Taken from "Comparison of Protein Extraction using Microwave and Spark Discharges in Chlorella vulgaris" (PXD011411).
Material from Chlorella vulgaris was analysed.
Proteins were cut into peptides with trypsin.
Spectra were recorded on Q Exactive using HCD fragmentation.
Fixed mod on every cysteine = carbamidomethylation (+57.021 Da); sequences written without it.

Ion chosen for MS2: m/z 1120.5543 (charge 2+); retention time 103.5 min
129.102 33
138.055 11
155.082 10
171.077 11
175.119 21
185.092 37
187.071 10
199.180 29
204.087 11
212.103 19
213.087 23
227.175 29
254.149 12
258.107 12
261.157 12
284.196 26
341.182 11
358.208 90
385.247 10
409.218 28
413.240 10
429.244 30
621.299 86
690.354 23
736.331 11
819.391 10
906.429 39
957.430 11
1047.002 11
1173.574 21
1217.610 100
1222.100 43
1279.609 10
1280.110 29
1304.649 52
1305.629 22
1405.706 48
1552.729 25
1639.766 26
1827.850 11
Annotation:
y2 261.157
y3 358.208
y4 429.244
y7 690.354
y8 819.391
y9 906.429
y12 1217.610
y13 1304.649
y14 1405.706
y16 1639.766
y18 1827.850
b2 227.175
b3 284.196
b4 413.240
y1-H2O 129.102
y3-NH3 341.182
a2 199.180
int. SP 185.092
int. GE 187.071
int. PN 212.103
Best match: LLGESTSFTSPTLSEGGFAPNK
How sure: almost certain, 99%
Other contenders: -
PTMs: none; Bond coverage: 13 of 21; Source protein: PsbP C-terminal domain-containing protein (D9Q98_003781, A0A9D4YXG9); Location: 148-169; Organism: Chlorella vulgaris; Observed mass: 2239.094 Da; Peptide ends: one end was not made by the enzyme; Order not shown by the fragments: S5-T6, S7-F8, P11-L13, G16-F18, N21-K22